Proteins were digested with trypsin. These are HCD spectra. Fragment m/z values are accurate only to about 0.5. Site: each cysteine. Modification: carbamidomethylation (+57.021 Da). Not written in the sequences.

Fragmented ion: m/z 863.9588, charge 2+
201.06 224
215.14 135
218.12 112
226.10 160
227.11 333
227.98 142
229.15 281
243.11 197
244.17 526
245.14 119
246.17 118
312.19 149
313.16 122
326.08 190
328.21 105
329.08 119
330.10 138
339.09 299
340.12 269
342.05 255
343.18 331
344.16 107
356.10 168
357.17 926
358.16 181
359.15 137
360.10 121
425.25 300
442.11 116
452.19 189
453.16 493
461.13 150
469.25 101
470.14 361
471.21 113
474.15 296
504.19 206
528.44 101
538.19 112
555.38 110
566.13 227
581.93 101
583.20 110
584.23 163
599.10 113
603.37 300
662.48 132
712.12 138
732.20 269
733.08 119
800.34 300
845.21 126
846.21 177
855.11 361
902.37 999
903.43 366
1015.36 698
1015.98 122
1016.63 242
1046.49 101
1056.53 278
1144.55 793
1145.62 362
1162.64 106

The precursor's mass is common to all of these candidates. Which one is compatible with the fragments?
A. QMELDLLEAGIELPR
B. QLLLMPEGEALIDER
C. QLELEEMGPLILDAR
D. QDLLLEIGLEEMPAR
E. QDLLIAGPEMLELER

D
Matches among the b and y ions: 2 for A, 5 for B, 3 for C, 16 for D and 7 for E.

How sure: very high
Assignments:
ion	m/z
y3	343.18
y4	474.15
y5	603.37
y6	732.20
y7	845.21
y8	902.37
y9	1015.36
y10	1144.55
b2	244.17
b3	357.17
b4	470.14
b5	583.20
y3-17	326.08
b2-18	226.10
b2-17	227.11
b3-18	339.09
b4-18	452.19
b4-17	453.16
b5-17	566.13
a3	329.08
a5	555.38
p-18(2+)	855.11
b3 M+1	358.16
b4 M+1	471.21
y6 M+1	733.08
y8 M+1	903.43
y10 M+1	1145.62